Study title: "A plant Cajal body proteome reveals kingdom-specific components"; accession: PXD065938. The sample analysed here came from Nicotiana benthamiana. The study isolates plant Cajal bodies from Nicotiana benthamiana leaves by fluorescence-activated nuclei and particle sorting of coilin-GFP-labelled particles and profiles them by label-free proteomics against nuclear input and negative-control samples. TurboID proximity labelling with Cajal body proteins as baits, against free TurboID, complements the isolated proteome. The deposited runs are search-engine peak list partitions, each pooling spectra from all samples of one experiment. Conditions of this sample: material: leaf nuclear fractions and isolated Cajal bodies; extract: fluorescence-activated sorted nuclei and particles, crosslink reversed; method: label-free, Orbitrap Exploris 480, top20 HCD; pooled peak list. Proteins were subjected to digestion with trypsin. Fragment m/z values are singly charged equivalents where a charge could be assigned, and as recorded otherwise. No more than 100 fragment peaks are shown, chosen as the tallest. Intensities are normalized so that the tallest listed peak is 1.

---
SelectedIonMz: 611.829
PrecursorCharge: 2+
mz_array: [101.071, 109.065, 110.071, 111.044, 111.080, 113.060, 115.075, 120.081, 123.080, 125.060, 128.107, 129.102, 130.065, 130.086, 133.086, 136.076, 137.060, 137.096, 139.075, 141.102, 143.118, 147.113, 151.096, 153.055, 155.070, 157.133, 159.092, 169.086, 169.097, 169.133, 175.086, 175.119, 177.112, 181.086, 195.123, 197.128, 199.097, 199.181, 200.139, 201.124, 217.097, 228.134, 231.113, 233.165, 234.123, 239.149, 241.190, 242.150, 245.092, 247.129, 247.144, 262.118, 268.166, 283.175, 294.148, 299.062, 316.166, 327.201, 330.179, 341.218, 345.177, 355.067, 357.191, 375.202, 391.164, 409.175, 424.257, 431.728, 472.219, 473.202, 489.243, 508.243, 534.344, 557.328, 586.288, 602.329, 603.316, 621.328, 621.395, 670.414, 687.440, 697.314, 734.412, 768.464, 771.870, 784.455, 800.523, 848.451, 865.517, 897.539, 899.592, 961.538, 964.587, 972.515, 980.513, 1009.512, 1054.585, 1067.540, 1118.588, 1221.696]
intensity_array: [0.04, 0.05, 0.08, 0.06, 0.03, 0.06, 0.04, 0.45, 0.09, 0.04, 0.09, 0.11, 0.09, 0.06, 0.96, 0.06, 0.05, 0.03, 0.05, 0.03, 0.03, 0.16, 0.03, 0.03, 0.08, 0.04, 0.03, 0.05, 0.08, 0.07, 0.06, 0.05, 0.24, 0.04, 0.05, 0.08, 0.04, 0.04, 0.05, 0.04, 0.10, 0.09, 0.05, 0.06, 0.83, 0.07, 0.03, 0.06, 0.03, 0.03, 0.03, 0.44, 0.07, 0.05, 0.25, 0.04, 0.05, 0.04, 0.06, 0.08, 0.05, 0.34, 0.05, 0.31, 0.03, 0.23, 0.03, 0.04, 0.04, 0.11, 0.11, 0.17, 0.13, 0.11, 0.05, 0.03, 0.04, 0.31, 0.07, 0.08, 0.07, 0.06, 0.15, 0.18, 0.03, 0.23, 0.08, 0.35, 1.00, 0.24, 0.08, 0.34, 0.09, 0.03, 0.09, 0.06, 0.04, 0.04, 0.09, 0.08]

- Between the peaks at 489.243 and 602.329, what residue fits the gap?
  Between the peaks lies a gap of 113.086, matching leucine or isoleucine (L/I), for which the residue mass is 113.084.

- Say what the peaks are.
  [(120.081, "imm(F)"), (129.102, "y1-H2O"), (130.086, "y1-NH3"), (147.113, "y1"), (234.123, "a2"), (245.092, "b2-NH3"), (262.118, "b2"), (294.148, "y2"), (341.218, "int(LNI)"), (345.177, "y3-CH4SO"), (357.191, "b3-H2O"), (375.202, "b3"), (391.164, "y3-H2O"), (409.175, "y3"), (472.219, "b4-NH3"), (489.243, "b4"), (508.243, "y4"), (557.328, "y5-CH4SO"), (602.329, "b5"), (603.316, "prec-NH3(2+)"), (621.328, "y5"), (670.414, "y6-CH4SO"), (734.412, "y6"), (784.455, "y7-CH4SO"), (848.451, "y7"), (897.539, "y8-CH4SO"), (961.538, "y8")]

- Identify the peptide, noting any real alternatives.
  NFLNILVDM(ox)K, probability 99%

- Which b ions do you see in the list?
  b2, b3, b4 and b5.

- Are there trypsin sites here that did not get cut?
  None were missed.

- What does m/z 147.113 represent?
  The identity of the m/z 147.113 peak is y1: the last residue (K), charge 1+.

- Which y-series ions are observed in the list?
  y1, y2, y3, y4, y5, y6, y7 and y8.